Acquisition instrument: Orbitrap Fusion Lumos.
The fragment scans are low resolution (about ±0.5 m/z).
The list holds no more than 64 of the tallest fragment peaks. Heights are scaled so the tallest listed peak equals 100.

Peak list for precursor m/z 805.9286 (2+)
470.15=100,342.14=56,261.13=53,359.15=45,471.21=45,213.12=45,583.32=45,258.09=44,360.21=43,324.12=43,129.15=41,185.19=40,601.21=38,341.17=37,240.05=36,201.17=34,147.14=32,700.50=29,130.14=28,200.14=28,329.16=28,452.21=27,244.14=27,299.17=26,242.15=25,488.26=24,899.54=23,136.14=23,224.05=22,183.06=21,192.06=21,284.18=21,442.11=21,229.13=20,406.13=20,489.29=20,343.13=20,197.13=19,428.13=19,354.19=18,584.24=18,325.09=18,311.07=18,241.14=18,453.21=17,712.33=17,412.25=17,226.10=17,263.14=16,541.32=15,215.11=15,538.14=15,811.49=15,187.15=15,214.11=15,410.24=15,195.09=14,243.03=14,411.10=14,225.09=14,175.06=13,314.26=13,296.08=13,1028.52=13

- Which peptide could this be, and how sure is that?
  [Ammonia-loss]-QTEQLEAQVLQVNK [0.99]

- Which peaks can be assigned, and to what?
  y1 (147.14), y2 (261.13), y4 (488.26), y5 (601.21), y6 (700.50), y8 (899.54), y9 (1028.52), b2 (213.12), b3 (342.14), b4 (470.15), b5 (583.32), b6 (712.33), y1-H2O (129.15), y2-NH3 (244.14), y7-NH3 (811.49), b2-H2O (195.09), b3-H2O (324.12), b4-H2O (452.21), a2 (185.19), a4 (442.11), b5 isotope (584.24)

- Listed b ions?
  b2, b3, b4, b5 and b6.

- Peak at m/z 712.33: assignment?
  Assignment for m/z 712.33: b6, i.e. the first 6 residues (QTEQLE), charge 1+.

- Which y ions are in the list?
  y1, y2, y4, y5, y6, y8 and y9.